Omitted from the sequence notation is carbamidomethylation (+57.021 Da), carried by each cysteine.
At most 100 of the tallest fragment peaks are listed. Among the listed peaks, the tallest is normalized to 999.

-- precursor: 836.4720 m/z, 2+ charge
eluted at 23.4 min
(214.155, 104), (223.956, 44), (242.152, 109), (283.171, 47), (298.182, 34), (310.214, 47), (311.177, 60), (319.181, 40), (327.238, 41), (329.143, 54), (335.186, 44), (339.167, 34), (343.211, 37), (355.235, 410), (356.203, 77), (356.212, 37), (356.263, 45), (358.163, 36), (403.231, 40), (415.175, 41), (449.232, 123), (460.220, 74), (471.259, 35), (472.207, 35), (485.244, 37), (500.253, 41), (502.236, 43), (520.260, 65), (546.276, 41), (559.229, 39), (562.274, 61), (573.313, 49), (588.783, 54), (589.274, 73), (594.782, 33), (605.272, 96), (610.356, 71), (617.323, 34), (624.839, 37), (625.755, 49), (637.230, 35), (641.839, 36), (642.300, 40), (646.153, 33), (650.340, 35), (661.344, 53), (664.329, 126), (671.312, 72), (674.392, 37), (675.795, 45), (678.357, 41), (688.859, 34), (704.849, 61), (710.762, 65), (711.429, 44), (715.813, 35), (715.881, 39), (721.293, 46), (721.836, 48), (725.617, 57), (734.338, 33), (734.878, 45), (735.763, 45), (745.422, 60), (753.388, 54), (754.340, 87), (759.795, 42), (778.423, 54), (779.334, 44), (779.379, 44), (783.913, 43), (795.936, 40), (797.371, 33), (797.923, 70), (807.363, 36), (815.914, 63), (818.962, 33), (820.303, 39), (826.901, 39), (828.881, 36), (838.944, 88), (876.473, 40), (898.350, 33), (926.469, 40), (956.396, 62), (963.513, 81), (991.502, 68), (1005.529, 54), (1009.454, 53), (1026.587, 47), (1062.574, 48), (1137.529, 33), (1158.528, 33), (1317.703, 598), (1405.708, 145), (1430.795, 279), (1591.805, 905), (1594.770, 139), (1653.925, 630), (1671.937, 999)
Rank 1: QLLPGTVSVISQSSGAK
Conf.: 90%
Competing matches: none found
Chemical formula: C72H126N20O25; Calculated monoisotopic mass: 1670.9203 Da; Precursor error: +5.5 ppm; Bond coverage: 7 of 16; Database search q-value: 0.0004; Measured neutral mass: 1670.929 Da; Residues the ladder does not order: Q1-L2, P4-T6, V9-I10, S11-Q12, S13-K17
Explained peaks:
* 1671.937 = prec
* 1317.703 = y14
* 355.235 = b3
* 1430.795 = y15
* 664.329 = y7
* 449.232 = y5
* 242.152 = b2
* 214.155 = a2
* 963.513 = y10
* 610.356 = b6
* 573.313 = y12-H2O^2
* 1062.574 = y11
* 327.238 = a3
* 876.473 = y9
* 650.340 = y14-H2O^2

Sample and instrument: Peptides were generated by digestion with trypsin. Spectrometer: timsTOF Pro.